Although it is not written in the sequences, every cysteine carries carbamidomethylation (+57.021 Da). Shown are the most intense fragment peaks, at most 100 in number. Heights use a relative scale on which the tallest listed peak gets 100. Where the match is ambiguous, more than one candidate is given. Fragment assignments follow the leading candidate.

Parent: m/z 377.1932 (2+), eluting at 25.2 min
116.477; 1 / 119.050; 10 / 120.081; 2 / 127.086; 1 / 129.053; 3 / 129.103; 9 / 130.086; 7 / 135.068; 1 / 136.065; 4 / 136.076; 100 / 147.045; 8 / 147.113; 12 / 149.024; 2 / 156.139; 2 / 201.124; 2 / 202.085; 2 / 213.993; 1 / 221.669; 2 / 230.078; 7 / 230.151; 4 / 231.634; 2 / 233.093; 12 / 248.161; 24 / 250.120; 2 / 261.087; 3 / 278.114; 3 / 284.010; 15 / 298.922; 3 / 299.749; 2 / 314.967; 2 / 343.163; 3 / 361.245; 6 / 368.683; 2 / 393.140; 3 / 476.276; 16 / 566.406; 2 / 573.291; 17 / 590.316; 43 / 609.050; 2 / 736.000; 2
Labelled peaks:
immonium Y 136.08
y5 590.32
y2 248.16
y5-NH3 573.29
y4 476.28
y1 147.11
y1-H2O 129.10
int. ND 230.08
y1-NH3 130.09
y3 361.25
y2-H2O 230.15
int. NDI 343.16
b3 393.14
b2 278.11
b2-NH3 261.09
a2 250.12
parent-NH3 2+ 368.68
int. ND-CO 202.09
Candidate peptides:
- YNDITK: 99%
Modified residues: none | Elemental formula: C33H52N8O12 | Mass error: +1.8 ppm | Cleavages seen: 5 of 5 | Source protein: Large ribosomal subunit protein mL40 (MRPL40, Q9NQ50) | Neutral mass: 752.372 Da | Order taken from the database: none

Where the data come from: The material is from Homo sapiens. Digestion of the proteins employed trypsin. For these spectra the fragmentation method was HCD.